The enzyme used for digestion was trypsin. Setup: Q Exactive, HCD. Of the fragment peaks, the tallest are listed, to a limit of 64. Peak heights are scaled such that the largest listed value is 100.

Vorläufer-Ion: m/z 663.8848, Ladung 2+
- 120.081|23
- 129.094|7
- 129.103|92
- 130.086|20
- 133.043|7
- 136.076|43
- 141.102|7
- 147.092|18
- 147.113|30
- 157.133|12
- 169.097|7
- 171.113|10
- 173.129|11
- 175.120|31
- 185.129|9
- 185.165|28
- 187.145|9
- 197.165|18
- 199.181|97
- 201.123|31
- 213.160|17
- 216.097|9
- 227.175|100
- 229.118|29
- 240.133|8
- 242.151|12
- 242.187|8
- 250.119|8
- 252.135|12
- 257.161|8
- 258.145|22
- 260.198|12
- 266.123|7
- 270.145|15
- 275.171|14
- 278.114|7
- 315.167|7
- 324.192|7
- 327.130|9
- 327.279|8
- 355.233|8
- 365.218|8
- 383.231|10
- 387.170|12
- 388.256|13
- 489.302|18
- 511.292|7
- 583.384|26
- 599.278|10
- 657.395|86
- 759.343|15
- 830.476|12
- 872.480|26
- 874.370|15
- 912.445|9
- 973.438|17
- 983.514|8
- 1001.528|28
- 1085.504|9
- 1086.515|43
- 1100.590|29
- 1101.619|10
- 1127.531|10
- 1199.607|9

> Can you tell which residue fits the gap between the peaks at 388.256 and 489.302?
For a gap of 101.046, the match is threonine (T), with residue mass 101.048.

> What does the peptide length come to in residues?
It has 12 residues.

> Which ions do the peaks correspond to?
129.103 is y1-18; 130.086 is y1-17; 147.113 is y1; 199.181 is a2; 227.175 is b2; 252.135 is internal PAT-18; 257.161 is y2-18; 258.145 is y2-17; 270.145 is internal PAT; 275.171 is y2; 383.231 is internal PATI; 388.256 is y3; 489.302 is y4; 657.395 is y6; 872.480 is y8; 983.514 is y9-18; 1001.528 is y9; 1100.590 is y10

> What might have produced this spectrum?
LLVESQPATIQK
Estimated confidence: very high

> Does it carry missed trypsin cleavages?
It has none.

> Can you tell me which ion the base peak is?
The m/z 227.175 peak is b2, meaning the first 2 residues (LL), charge 1+.

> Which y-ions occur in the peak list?
y1, y2, y3, y4, y6, y8, y9 and y10.

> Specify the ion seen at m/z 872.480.
m/z: 872.480 | Ion: y8 | Description: the last 8 residues (SQPATIQK), charge 1+